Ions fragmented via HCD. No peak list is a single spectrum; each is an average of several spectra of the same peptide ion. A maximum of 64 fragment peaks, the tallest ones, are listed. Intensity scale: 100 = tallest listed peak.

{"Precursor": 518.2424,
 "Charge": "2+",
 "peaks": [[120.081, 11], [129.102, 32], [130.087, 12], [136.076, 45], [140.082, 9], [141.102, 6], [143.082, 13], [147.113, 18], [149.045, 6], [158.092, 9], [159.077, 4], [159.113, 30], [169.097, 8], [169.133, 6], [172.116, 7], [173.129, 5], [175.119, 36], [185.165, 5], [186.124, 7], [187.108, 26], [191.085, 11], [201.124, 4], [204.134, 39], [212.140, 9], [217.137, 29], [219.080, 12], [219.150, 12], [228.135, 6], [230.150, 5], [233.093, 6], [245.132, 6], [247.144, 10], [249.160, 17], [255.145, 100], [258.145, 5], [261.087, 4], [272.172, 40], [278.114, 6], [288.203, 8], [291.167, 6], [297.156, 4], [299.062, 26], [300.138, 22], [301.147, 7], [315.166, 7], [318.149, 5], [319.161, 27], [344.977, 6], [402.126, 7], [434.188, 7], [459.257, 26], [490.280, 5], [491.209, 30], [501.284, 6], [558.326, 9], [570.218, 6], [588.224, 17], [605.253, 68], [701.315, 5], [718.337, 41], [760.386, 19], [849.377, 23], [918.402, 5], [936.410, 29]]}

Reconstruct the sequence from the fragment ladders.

Precursor m/z 518.2424 at 2+ works out to 1034.470 Da neutral mass.

Series: y; read from: C-terminus; start: water plus a proton (19.018):
y1 147.113: +128.095 = K
y2 204.134: +57.021 = G
y3 319.161: +115.027 = D
y4 434.188: +115.027 = D
y5 491.209: +57.021 = G
y6 605.253: +114.044 = N
y7 718.337: +113.084 = L/I
y8 849.377: +131.040 = M
y9 936.410: +87.033 = S
Step from the last y ion to MH+: 99.07 = V

Series: b; read from: N-terminus; start: a proton (1.007):
b2 187.108: +186.101 = perhaps S + V (order unknown)
b3 318.149: +131.041 = M

VSMINGDDGK matches; calculated mass 1034.470 Da. These steps cannot tell L from I.

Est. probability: 99%
Annotation:
147.113 → y1
204.134 → y2
319.161 → y3
434.188 → y4
491.209 → y5
605.253 → y6
718.337 → y7
849.377 → y8
936.410 → y9
187.108 → b2
318.149 → b3
129.102 → y1-H2O
130.087 → y1-NH3
186.124 → y2-H2O
301.147 → y3-H2O
588.224 → y6-NH3
701.315 → y7-NH3
918.402 → y9-H2O
169.097 → b2-H2O
300.138 → b3-H2O
159.113 → a2
191.085 → int SM-CO
217.137 → int MI-CO
219.080 → int SM
228.135 → int IN
245.132 → int MI
402.126 → int NGDD